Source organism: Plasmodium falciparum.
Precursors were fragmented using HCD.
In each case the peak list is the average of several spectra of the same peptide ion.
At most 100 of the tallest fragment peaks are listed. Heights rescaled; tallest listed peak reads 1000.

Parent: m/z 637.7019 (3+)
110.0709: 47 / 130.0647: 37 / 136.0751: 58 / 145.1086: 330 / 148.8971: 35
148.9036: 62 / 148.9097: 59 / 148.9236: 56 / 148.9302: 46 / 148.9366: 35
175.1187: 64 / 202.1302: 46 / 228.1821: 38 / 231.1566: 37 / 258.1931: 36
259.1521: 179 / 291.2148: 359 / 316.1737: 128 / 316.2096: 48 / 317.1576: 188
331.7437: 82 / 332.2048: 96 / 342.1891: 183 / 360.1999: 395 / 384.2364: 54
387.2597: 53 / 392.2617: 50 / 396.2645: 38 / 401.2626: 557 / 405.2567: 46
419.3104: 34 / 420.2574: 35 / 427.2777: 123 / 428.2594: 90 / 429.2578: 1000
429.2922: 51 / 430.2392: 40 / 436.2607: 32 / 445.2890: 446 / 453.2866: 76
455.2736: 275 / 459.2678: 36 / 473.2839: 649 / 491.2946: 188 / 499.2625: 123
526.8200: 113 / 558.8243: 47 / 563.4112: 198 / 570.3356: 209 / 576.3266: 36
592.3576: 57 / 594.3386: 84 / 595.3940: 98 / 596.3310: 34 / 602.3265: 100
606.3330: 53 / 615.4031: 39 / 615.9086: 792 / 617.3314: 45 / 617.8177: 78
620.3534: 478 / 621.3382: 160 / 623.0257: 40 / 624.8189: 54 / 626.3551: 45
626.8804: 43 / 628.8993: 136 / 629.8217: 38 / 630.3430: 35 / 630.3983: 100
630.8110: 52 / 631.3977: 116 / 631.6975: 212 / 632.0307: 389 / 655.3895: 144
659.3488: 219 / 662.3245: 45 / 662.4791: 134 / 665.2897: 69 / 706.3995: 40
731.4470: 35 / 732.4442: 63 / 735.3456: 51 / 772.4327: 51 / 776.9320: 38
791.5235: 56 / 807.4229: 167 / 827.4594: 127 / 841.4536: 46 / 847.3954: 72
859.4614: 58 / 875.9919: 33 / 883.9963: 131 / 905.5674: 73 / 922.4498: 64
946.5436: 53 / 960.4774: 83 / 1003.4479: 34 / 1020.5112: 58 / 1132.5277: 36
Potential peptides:
1. [+144.1021]-LTNEGISFNEVK[+144.1021]K[+144.1021]	near certain
Elemental formula: C77[13C]9H143N20[15N]3O25 | Intensity explained: 36%
Interpreted peaks: [(473.2839, "b3"), (445.2890, "a3"), (632.0307, "prec-NH3+++"), (291.2148, "y1"), (145.1086, "cleaved tag"), (455.2736, "b3-H2O"), (659.3488, "b5"), (631.6975, "prec-H2O+++"), (570.3356, "y7++"), (563.4112, "y2"), (655.3895, "y9++"), (662.4791, "y3"), (827.4594, "y12++"), (526.8200, "y6++"), (602.3265, "b4"), (331.7437, "y3++"), (453.2866, "y5++"), (905.5674, "y5"), (859.4614, "b7"), (791.5235, "y4"), (387.2597, "y4-H2O++"), (772.4327, "b6"), (841.4536, "b7-H2O"), (626.8804, "y8++"), (776.9320, "y11++"), (396.2645, "y4++"), (258.1931, "b1")]